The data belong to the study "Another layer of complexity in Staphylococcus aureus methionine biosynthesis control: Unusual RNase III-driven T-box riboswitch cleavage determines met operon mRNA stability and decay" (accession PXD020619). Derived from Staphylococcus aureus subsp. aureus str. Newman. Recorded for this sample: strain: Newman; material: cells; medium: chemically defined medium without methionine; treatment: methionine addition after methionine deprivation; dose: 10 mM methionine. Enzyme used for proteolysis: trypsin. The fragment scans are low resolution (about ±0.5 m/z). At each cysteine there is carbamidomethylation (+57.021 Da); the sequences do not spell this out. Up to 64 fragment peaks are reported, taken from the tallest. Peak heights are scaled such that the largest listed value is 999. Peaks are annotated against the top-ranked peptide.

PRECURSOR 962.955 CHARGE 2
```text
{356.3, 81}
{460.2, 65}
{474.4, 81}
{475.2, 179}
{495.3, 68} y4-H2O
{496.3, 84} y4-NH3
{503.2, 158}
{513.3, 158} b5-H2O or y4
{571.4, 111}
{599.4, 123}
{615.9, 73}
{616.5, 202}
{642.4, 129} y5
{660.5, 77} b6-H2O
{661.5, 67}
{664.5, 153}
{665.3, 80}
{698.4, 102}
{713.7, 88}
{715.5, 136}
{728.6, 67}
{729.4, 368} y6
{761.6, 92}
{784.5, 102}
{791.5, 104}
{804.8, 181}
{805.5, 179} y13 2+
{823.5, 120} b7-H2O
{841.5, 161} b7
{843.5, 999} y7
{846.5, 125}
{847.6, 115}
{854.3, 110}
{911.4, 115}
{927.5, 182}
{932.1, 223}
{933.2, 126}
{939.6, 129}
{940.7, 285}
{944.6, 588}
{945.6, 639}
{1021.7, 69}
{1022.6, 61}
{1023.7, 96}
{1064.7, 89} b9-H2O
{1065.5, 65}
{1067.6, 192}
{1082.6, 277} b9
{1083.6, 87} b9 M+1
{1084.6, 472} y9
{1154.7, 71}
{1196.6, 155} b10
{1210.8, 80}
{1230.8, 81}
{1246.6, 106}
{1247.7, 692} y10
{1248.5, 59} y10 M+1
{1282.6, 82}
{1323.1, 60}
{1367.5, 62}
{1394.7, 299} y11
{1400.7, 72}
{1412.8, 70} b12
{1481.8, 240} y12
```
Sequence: ISDQSFYQINSEQTEK(+8), probability 99%
Modifications: a heavy SILAC label on K16
Chemical formula: C76[13C]6H125N19[15N]2O32
Theoretical neutral mass: 1923.8941 Da
Intensity explained: 44%
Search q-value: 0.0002
Protein match: Uncharacterized RNA methyltransferase SAV1897 (SAV1897, Q99SY9)
Protein's organism: Staphylococcus aureus
Stretches of unproven order: I1-D3, Q8-I9, Q13-K16